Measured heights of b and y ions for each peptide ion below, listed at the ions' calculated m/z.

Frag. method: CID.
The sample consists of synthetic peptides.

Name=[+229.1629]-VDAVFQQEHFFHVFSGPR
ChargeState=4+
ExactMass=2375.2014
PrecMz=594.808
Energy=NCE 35
539.264/125 (y13^3)
547.283/187 (y9^2)
572.289/125 (b12^3)
615.812/624 (y10^2)
702.353/62 (b16^3)
761.440/812 (b5)
808.392/250 (y13^2)
857.931/999 (b12^2)
881.926/437 (y14^2)
889.498/187 (b6)
946.489/250 (y8)
1093.558/125 (y9)
1146.599/125 (b8)

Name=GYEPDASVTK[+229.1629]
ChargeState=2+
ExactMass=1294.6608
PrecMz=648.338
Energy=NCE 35
221.092/40 (b2)
350.135/40 (b3)
367.734/10 (y5^2)
376.276/140 (y1)
447.187/30 (b4)
473.774/999 (y7^2)
477.323/360 (y2)
538.295/90 (y8^2)
562.214/40 (b5)
576.392/170 (y3)
619.827/40 (y9^2)
633.251/160 (b6)
663.424/170 (y4)
720.284/80 (b7)
734.461/50 (y5)
819.352/170 (b8)
849.488/20 (y6)
920.400/50 (b9)
946.541/220 (y7)

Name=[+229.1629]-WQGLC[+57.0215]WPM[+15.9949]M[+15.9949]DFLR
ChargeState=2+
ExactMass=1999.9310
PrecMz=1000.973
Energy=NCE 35
435.271/999 (y3)
874.444/500 (b5)
941.422/500 (y7)
1060.524/999 (b6)

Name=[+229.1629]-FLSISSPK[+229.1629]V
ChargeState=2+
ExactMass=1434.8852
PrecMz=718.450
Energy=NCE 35
377.239/629 (b1)
473.792/50 (y7^2)
475.344/50 (y2)
490.323/559 (b2)
572.397/999 (y3)
577.355/669 (b3)
659.429/999 (y4)
690.439/579 (b4)
746.461/959 (y5)
777.471/420 (b5)
859.545/400 (y6)
864.503/350 (b6)
946.577/879 (y7)
961.556/10 (b7)
1059.661/569 (y8)

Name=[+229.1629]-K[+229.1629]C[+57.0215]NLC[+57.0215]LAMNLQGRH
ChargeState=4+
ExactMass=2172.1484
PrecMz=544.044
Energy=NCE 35
156.077/30 (y1)
249.133/20 (y4^2)
294.218/20 (b1^2)
305.675/30 (y5^2)
312.178/10 (y2)
362.696/40 (y6^2)
369.199/170 (y3)
400.531/20 (y10^3)
428.216/60 (y7^2)
431.254/70 (b3^2)
463.735/20 (y8^2)
476.240/20 (y12^3)
487.797/130 (b4^2)
497.258/340 (y4)
520.277/100 (y9^2)
529.583/170 (y13^3)
567.812/270 (b5^2)
587.428/50 (b1)
600.292/30 (y10^2)
610.342/170 (y5)
624.354/460 (b6^2)
656.834/20 (y11^2)
659.872/999 (b7^2)
673.367/470 (b13^3)
713.856/20 (y12^2)
724.385/150 (y6)
725.393/370 (b8^2)
747.459/10 (b2)
782.414/549 (b9^2)
838.956/70 (b10^2)
855.425/50 (y7)
902.985/10 (b11^2)
926.463/10 (y8)
931.496/30 (b12^2)

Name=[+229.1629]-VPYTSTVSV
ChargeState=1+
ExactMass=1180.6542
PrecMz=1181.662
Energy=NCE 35
329.239/10 (b1)
589.355/80 (b3)
593.314/10 (y6)
690.402/140 (b4)
777.434/140 (b5)
853.430/529 (y8)
878.482/440 (b6)
977.551/999 (b7)
1064.583/430 (b8)

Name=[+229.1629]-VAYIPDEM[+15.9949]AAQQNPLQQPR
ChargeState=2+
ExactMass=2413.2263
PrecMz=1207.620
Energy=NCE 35
400.276/333 (b2)
563.339/777 (b3)
676.423/999 (b4)
738.426/222 (y6)
852.469/166 (y7)
869.912/111 (y15^2)
888.503/389 (b6)
980.527/111 (y8)
1017.545/55 (b7)
1108.586/111 (y9)
1179.623/111 (y10)
1250.660/55 (y11)
1306.655/55 (b10)
1434.714/55 (b11)
1526.738/333 (y13)
1676.815/278 (b13)
1738.818/777 (y15)
1851.902/111 (y16)